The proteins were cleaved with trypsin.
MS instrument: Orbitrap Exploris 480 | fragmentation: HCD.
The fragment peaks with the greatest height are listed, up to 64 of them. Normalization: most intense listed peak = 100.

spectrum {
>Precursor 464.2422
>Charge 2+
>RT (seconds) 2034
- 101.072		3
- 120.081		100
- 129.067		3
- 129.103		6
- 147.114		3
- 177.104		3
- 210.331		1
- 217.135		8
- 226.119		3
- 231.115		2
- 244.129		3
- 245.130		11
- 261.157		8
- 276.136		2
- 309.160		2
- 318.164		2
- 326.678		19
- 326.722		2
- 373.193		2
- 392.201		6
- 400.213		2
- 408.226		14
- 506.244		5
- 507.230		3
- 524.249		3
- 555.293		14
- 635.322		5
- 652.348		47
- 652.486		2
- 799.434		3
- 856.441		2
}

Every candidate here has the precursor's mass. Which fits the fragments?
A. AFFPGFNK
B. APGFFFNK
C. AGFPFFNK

C fits best.

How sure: 0.99
Ions assigned:
m/z 147.114: y1
m/z 261.157: y2
m/z 408.226: y3
m/z 555.293: y4
m/z 652.348: y5
m/z 326.678: y5²⁺
m/z 400.213: y6²⁺
m/z 856.441: y7
m/z 129.067: b2
m/z 276.136: b3
m/z 373.193: b4
m/z 129.103: y1-H2O
m/z 244.129: y2-NH3
m/z 635.322: y5-NH3
m/z 318.164: y5-NH3²⁺
m/z 101.072: a2
m/z 217.135: internal FP-CO
m/z 245.130: internal FP
m/z 392.201: internal FPF
m/z 506.244: internal PFFN
m/z 120.081: Imm-F